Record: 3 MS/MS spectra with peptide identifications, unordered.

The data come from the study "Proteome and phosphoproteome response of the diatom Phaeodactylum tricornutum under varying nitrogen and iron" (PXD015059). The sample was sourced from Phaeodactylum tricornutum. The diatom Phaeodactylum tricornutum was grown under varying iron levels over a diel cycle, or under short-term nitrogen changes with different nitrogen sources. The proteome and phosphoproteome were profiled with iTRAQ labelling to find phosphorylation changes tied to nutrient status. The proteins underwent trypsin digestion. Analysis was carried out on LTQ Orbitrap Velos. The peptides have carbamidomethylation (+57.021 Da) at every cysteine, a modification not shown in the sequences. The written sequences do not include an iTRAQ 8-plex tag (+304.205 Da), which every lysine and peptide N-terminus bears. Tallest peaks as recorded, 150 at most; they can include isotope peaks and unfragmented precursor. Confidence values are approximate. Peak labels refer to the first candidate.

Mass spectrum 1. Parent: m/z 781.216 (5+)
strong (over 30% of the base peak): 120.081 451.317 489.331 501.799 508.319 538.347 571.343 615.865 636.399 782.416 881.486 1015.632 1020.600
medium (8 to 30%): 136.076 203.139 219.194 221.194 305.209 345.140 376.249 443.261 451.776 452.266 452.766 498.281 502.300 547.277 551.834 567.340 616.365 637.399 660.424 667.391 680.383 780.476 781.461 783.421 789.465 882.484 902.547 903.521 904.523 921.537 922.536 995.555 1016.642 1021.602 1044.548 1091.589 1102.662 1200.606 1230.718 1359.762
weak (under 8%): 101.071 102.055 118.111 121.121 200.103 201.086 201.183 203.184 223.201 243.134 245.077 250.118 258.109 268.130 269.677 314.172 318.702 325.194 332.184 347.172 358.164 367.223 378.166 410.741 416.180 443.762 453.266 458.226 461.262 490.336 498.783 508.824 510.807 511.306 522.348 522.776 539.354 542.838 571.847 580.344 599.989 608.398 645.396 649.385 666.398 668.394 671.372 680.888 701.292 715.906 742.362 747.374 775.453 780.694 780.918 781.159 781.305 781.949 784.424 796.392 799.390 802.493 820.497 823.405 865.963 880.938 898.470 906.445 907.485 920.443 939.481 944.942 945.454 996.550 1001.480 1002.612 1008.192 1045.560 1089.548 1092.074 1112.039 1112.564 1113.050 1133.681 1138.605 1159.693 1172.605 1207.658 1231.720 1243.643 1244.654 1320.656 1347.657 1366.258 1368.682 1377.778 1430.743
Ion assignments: 101.071 immonium Q, 102.055 immonium E, 118.111 reporter, 121.121 reporter, 136.076 immonium Y, 269.677 y2^2, 305.209 tag ion, 325.194 y3-H2O^2, 347.172 FAQ internal, 376.249 b1, 378.166 YVD internal, 451.317 y1, 489.331 b2, 490.336 b2 isotope, 522.776 y6^2, 538.347 y2, 539.354 y2 isotope, 608.398 a3, 636.399 b3, 637.399 b3 isotope, 649.385 y3-H2O, 667.391 y3, 668.394 y3 isotope, 881.486 y5, 882.484 y5 isotope, 903.521 b6-H2O, 904.523 b6-H2O isotope, 921.537 b6, 922.536 b6 isotope, 1020.600 b7, 1021.602 b7 isotope, 1044.548 y6, 1045.560 y6 isotope, 1089.548 y23^3, 1091.589 y13^2, 1133.681 b8, 1172.605 y7, 1243.643 y8, 1244.654 y8 isotope, 1320.656 y17^2
Peptide call: AIFPSTVLEDLDDPDKFFAQYVDESK (firm, 99%)
Cleavages seen: 15 of 25
Protein: Helicase ATP-binding domain-containing protein (PTTT1_LOCUS40659, A0A8J9X5G1)
Protein positions: 543-568

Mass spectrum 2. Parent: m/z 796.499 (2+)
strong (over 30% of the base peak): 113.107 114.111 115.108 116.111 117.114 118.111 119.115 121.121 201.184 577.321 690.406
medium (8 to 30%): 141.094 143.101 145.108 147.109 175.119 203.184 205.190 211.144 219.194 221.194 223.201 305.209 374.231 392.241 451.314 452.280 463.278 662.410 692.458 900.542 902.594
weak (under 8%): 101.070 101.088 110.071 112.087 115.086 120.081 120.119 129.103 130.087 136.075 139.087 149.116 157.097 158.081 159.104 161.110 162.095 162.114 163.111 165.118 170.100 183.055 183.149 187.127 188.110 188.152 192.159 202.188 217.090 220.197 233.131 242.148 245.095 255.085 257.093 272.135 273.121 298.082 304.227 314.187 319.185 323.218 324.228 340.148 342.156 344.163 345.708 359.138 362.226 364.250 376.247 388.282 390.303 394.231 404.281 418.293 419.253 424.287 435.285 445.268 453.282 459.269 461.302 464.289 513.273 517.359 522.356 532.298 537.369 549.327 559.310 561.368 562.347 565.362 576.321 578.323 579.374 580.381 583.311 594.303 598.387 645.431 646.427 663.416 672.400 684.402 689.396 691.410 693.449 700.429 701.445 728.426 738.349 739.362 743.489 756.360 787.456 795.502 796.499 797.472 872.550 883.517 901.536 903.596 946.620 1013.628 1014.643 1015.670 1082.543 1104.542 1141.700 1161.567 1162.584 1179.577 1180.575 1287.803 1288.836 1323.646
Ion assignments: 101.070 immonium Q, 113.107 reporter, 114.111 reporter, 115.108 reporter, 116.111 reporter, 117.114 reporter, 118.111 reporter, 119.115 reporter, 120.119 reporter, 121.121 reporter, 305.209 tag ion, 324.228 LPI internal, 364.250 a1, 392.241 b1, 435.285 a2, 445.268 b2-H2O, 451.314 y1, 463.278 b2, 549.327 a3, 559.310 b3-H2O, 562.347 y2-NH3, 565.362 y7^2, 577.321 b3, 578.323 b3 isotope, 579.374 y2, 580.381 y2 isotope, 662.410 a4, 663.416 a4 isotope, 672.400 b4-H2O, 690.406 b4, 691.410 b4 isotope, 692.458 y3, 787.456 b5, 796.499 prec^2, 872.550 a6, 883.517 b6-NH3, 900.542 b6, 902.594 y5, 903.596 y5 isotope, 1013.628 b7, 1015.670 y6
Peptide call: SANLPILQK (firm, 99%)
Cleavages seen: 8 of 8
Protein: SAP domain-containing protein (PHATRDRAFT_48114, B7G614)
Protein positions: 153-161

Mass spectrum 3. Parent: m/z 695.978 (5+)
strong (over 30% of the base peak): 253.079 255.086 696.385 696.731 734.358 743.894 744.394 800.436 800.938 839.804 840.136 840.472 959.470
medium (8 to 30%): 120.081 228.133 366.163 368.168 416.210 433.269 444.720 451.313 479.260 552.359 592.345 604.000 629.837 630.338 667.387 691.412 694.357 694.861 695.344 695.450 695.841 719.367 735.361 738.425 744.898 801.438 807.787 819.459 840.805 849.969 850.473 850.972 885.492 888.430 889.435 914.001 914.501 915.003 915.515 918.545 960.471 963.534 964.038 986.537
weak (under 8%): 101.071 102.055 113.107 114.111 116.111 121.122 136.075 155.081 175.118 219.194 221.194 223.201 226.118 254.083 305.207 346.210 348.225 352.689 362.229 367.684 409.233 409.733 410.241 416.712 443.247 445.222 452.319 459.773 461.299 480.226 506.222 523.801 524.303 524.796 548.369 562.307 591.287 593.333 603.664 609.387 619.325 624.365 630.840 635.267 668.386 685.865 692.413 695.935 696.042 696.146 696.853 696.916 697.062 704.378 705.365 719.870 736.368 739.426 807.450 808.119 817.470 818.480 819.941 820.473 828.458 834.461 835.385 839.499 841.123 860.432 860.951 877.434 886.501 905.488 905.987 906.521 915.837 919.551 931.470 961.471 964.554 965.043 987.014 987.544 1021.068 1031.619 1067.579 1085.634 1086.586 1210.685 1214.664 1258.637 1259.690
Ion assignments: 101.071 immonium Q, 102.055 immonium E, 113.107 reporter, 114.111 reporter, 116.111 reporter, 121.122 reporter, 136.075 immonium Y, 175.118 y1, 226.118 y3^2, 362.229 b1, 433.269 b2, 479.260 PPGNL internal, 523.801 y5^2, 524.303 y5^2 isotope, 562.307 b3, 592.345 PPGNLL internal, 619.325 b4, 629.837 y7^2, 630.338 y7^2 isotope, 630.840 y7^2 2nd isotope, 694.357 y8^2, 694.861 y8^2 isotope, 734.358 b5, 735.361 b5 isotope, 736.368 b5 2nd isotope, 743.894 y9^2, 744.394 y9^2 isotope, 744.898 y9^2 2nd isotope, 800.436 y10^2, 800.938 y10^2 isotope, 801.438 y10^2 2nd isotope, 807.450 y18^3, 839.804 y19^3, 840.136 y19^3 isotope, 840.472 y19^3 2nd isotope, 840.805 y19^3 3rd isotope, 849.969 y11^2, 850.473 y11^2 isotope, 850.972 y11^2 2nd isotope, 888.430 b7, 889.435 b7 isotope, 905.488 y12-NH3^2, 905.987 y12-NH3^2 isotope, 914.001 y12^2, 914.501 y12^2 isotope, 915.003 y12^2 2nd isotope, 931.470 a8, 959.470 b8, 960.471 b8 isotope, 961.471 b8 2nd isotope, 963.534 y13^2, 964.038 y13^2 isotope, 1210.685 y18^2
Peptide call: GAEGDPGAPPGNLLVQVLVEPDKYFER (firm, 99%)
Cleavages seen: 18 of 26
Protein: J domain-containing protein (PHATRDRAFT_12140, B7FY83)
Protein positions: 184-210